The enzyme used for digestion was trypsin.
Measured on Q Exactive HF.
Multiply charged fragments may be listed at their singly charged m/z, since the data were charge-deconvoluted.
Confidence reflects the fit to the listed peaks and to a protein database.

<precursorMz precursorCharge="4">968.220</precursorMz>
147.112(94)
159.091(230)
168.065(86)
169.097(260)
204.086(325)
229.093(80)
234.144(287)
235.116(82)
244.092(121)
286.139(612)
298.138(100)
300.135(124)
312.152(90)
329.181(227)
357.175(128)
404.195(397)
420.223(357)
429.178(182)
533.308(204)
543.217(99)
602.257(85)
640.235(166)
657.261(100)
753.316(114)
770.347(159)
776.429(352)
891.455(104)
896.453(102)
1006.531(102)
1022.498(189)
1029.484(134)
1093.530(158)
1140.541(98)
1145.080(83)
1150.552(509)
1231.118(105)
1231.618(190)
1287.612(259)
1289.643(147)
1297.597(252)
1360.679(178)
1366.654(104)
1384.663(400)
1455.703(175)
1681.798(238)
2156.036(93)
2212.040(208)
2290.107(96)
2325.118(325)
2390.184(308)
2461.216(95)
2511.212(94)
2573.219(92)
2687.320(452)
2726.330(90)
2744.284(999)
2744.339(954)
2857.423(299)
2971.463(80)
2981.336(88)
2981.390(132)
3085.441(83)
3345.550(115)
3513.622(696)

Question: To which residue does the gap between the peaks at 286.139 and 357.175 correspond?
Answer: Observed 71.036, residue mass 71.037, matched to alanine (A).

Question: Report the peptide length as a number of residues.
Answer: 38 residues in total.

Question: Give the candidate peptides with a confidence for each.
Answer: LGDAPAMENNLGPEATGPSRPLPEAPHGAMDSGVLWSK
Match confidence: 0.98

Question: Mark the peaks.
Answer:
147.112 y_1
234.144 y_2
420.223 y_3
533.308 y_4
776.429 y_7
891.455 y_8
1022.498 y_9
1093.530 y_10
1150.552 y_11
1287.612 y_12
1384.663 y_13
1455.703 y_14
1681.798 y_16
1145.080 y_22^2
2390.184 y_23
2461.216 y_24
1231.118 y_24^2
2687.320 y_26
2744.339 y_27
2857.423 y_28
2971.463 y_29
286.139 b_3
357.175 b_4
1366.654 y_13-H2O
2573.219 y_25-NH3
2726.330 y_27-H2O
1029.484 b_21-H2O^2
329.181 a_4
169.097 int. AP
229.093 int. NN
235.116 int. PH
244.092 int. EN
298.138 int. PEA
300.135 int. PAM
429.178 int. PAME
657.261 int. PAMENN
159.091 immonium W
1231.618 y_24^2+i